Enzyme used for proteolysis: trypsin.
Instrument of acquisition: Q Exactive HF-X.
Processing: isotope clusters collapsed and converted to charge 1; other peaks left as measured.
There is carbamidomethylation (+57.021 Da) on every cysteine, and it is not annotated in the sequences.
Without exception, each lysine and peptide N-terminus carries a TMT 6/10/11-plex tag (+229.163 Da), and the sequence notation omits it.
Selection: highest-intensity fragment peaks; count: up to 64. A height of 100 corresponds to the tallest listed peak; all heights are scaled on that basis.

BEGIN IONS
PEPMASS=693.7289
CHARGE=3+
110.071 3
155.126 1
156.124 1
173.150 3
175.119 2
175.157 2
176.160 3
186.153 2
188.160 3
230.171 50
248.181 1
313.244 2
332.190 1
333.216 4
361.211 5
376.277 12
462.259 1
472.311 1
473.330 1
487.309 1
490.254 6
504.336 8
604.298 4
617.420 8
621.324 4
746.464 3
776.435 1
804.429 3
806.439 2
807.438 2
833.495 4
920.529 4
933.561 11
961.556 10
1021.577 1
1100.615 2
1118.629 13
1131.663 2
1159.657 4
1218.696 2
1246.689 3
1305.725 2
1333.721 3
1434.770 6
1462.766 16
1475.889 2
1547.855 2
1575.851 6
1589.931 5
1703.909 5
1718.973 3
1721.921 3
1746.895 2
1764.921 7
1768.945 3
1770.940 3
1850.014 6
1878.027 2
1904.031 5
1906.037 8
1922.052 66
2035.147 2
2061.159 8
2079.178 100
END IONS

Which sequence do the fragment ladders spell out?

The precursor at m/z 693.7289 with charge 3+ has a neutral mass of 2078.165 Da.

y ions: C-terminus first, starting mass water plus a proton (19.018):
y1 376.277: +357.259 = K(+229.16)
y2 504.336: +128.059 = Q
y3 617.420: +113.084 = L/I
y4 746.464: +129.044 = E
y5 833.495: +87.031 = S
y6 920.529: +87.034 = S
y7 1021.577: +101.048 = T
y8 1118.629: +97.052 = P
y9 1475.889: +357.260 = K(+229.16)
y10 1589.931: +114.042 = N
y11 1718.973: +129.042 = E
Delta mass, final y ion to intact peptide (MH+): 360.20 = M with the terminal +229.16

b ladder (N-terminus first), start = proton (1.007):
b1 361.211: +360.204 = M with the terminal +229.16
b2 490.254: +129.043 = E
b3 604.298: +114.044 = N
b4 961.556: +357.258 = K(+229.16)
b6 1159.657: +198.101 = a mass that would fit P + T
b7 1246.689: +87.032 = S
b8 1333.721: +87.032 = S
b9 1462.766: +129.045 = E
b10 1575.851: +113.085 = L/I
b11 1703.909: +128.058 = Q
Last b -> MH+ - H2O (whole peptide): 357.25 = K(+229.16)

We match the spectrum to MENKPTSSELQK, calculated mass 2078.165 Da. The ladders do not distinguish L from I.

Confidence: almost certain
Explained peaks:
* 230.171 = intact tag
* 333.216 = a1+
* 361.211 = b1+
* 376.277 = y1+
* 462.259 = a2+
* 487.309 = y2-NH3+
* 490.254 = b2+
* 504.336 = y2+
* 604.298 = b3+
* 617.420 = y3+
* 746.464 = y4+
* 833.495 = y5+
* 920.529 = y6+
* 933.561 = a4+
* 961.556 = b4+
* 1021.577 = y7+
* 1100.615 = y8-H2O+
* 1118.629 = y8+
* 1131.663 = a6+
* 1159.657 = b6+
* 1218.696 = a7+
* 1246.689 = b7+
* 1305.725 = a8+
* 1333.721 = b8+
* 1434.770 = a9+
* 1462.766 = b9+
* 1475.889 = y9+
* 1547.855 = a10+
* 1575.851 = b10+
* 1589.931 = y10+
* 1703.909 = b11+
* 1718.973 = y11+
* 2079.178 = p+